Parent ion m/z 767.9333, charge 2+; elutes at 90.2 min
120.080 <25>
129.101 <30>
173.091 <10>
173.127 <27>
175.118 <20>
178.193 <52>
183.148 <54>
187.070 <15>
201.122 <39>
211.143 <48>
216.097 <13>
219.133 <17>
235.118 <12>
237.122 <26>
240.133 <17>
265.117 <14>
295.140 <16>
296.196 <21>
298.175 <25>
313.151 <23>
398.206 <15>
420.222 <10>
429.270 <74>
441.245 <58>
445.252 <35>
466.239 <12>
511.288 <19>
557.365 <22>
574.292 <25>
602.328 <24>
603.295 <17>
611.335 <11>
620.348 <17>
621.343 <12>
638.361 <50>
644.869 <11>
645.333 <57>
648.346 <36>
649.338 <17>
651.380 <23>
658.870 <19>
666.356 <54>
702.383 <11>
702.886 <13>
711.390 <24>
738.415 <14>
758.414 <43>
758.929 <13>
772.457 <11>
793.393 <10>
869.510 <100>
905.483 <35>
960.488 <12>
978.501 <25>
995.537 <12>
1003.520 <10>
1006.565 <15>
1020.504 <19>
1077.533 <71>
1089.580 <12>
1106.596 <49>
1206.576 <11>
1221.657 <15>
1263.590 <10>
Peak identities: {"y2 +SI": 219.133, "y4 +PL": 429.270, "y5 +K": 557.365, "y7 +SQ": 772.457, "y8 +P": 869.510, "y9 +H": 1006.565, "y11 +NT": 1221.657, "y11++": 611.335, "y13++ +SI": 711.390, "b2 +LS": 201.122, "b6": 666.356, "b9 +PSQ": 978.501, "b10 +K": 1106.596, "b11++ +P": 602.328, "b12++ +L": 658.870, "b13++ +S": 702.383, "b3-H2O": 296.196, "b5-H2O": 511.288, "b6-H2O": 648.346, "b9-H2O": 960.488, "a2": 173.127, "a6": 638.361, "precursor-H2O++": 758.929, "int PL-CO": 183.148, "int PL": 211.143, "int NT": 216.097, "int HP": 235.118, "int PSQ-H2O": 295.140, "int PLS": 298.175, "int PSQ": 313.151, "int PSQK": 441.245, "int INTH": 466.239, "int PSQKPL": 651.380, "b13++ 13C": 702.886}
Peptide call: LSINTHPSQKPLSI, probability 0.99
Modifications: none; Chemical formula: C68H115N19O21; Theoretical neutral mass: 1533.8515 Da; Precursor mass error: +0.4 ppm; Intensity explained: 59%; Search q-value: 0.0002; Protein: Complement C3 (C3, P01024); Residues: 409-422; Measured neutral mass: 1533.852 Da; Order not fixed by the main ion series: N4-T5, S8-Q9

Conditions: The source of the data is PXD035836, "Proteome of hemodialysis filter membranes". Species sampled: Homo sapiens. Sample details: material: hemodialysis membrane eluate; clinical group: end stage renal disease; treatment: hemodialysis; extract: chaotropic buffer elution; method: Orbitrap Fusion Lumos. Proteins were cut into peptides with trypsin. The peptide ions were fragmented by HCD.